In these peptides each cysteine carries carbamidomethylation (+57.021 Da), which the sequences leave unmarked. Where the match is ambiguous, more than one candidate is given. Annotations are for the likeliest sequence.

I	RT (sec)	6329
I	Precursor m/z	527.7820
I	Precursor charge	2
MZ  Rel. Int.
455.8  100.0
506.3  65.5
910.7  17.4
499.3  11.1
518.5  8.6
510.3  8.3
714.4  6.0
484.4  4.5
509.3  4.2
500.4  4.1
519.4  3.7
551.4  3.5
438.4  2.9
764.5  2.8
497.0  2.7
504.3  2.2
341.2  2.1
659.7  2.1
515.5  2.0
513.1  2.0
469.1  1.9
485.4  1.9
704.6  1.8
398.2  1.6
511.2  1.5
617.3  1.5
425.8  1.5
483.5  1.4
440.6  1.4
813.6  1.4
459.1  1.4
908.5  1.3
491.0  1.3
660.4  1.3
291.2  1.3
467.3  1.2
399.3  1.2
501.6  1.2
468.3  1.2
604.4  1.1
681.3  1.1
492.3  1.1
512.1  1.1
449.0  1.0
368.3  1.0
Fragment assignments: y4 = 438.4 | y5 +I = 551.4 | y6 +Y = 714.4 | y8 +PV = 910.7 | y8(2+) = 455.8 | b3 +(+43.01)-TPV = 341.2 | b4 +Y = 504.3 | b6 +IF = 764.5 | prec-H2O(2+) = 518.5
Hits:
  (+43.01)-TPVYIFGSK	0.85
Formula: C50H75N11O14
Error: -0.0 ppm
Explained intensity: 50%
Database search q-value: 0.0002
Protein match: Uncharacterized protein YukJ (yukJ, C0SPB1)
Organism: Bacillus subtilis

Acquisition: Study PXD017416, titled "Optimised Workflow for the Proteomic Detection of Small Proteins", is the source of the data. Derived from Bacillus subtilis subsp. subtilis str. 168. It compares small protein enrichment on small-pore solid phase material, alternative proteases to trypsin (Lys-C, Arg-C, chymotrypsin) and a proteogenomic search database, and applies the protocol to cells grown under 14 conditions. Recorded for this sample: strain: 168 trp+; material: cells; extract: Lys-C digest; method: LTQ Orbitrap Elite, CID. Proteins were subjected to digestion with trypsin. Peptide fragmentation: CID. Expect fragment mass errors of up to 0.5 m/z.